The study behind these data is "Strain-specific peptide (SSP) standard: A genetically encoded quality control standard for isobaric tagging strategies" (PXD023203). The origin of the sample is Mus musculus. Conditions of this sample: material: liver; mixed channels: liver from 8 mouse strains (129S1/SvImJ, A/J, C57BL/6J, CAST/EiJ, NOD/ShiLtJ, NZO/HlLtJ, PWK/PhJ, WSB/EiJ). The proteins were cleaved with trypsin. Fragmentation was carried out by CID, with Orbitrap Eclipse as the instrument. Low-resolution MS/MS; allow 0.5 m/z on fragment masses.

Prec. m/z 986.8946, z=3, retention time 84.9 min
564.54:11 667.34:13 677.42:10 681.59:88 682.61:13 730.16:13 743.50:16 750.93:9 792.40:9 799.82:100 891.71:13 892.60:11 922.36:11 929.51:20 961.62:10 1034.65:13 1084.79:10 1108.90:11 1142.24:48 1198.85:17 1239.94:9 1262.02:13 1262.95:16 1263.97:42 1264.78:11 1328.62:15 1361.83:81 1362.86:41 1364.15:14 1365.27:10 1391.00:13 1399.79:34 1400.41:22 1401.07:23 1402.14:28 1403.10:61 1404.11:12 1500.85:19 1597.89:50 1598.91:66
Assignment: [TMTpro]-ETAHWK[TMTpro]PPPWNDVDILK[TMTpro] - 99%
PTMs: a TMTpro tag on the N-terminus, a TMTpro tag on K6 and a TMTpro tag on K17 | Calculated mass: 2957.6585 Da | Precursor error: +1.2 ppm | Explained intensity: 49% | Protein match: NADH dehydrogenase [ubiquinone] iron-sulfur protein 2, mitochondrial (Ndufs2, Q91WD5) | Protein positions: 57-73 | Species: Mus musculus | Precursor neutral mass: 2957.662 Da | Residues whose order the peaks leave open: E1-H4, P8-D12, D14-I15, L16-K17
Interpreted peaks:
564.54 11 y_2
667.34 13 ?
677.42 10 y_3 or y_12³⁺
681.59 88 b_6²⁺
682.61 13 ?
730.16 13 b_7²⁺
743.50 16 b_4
750.93 9 y_10²⁺
792.40 9 y_4
799.82 100 y_11²⁺
891.71 13 y_5
892.60 11 ?
922.36 11 ?
929.51 20 b_5
961.62 10 ?
1034.65 13 b_12²⁺
1084.79 10 ?
1108.90 11 y_13²⁺
1142.24 48 ?
1198.85 17 ?
1239.94 9 ?
1262.02 13 ?
1262.95 16 ?
1263.97 42 ?
1264.78 11 ?
1328.62 15 ?
1361.83 81 b_6
1362.86 41 b_6 iso1
1364.15 14 ?
1365.27 10 ?
1391.00 13 ?
1399.79 34 ?
1400.41 22 ?
1401.07 23 ?
1402.14 28 ?
1403.10 61 ?
1404.11 12 ?
1500.85 19 y_10
1597.89 50 y_11
1598.91 66 ?